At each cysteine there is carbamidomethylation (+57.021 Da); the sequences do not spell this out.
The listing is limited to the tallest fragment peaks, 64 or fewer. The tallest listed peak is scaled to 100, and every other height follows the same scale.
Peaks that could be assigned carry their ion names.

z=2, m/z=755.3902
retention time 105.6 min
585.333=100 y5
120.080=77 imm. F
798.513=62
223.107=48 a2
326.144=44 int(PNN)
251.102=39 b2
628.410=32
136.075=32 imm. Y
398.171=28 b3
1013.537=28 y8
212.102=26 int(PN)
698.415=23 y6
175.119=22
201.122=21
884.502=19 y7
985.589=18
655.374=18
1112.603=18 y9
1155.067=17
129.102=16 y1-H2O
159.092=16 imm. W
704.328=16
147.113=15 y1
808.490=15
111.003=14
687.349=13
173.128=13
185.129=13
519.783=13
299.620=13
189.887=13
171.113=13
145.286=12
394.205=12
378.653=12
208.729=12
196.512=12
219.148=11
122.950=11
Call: SYFVEWIPNNIK
Confidence: likely
Close rivals: SYFVEWIPNNLK (long shot)
Neutral mass: 1508.766 Da

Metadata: Experimental condition: organism: bacterioplankton community (unclassified bacteria); material: seawater, 0.2-3 µm filter fraction (free-living bacteria); setting: coastal North Sea, 1 m depth, spring phytoplankton bloom; time: sampling day 7; time of day: 9 pm (late); fraction: gel slice 19. Digestion enzyme: trypsin. Fragmentation: HCD; instrument: Q Exactive.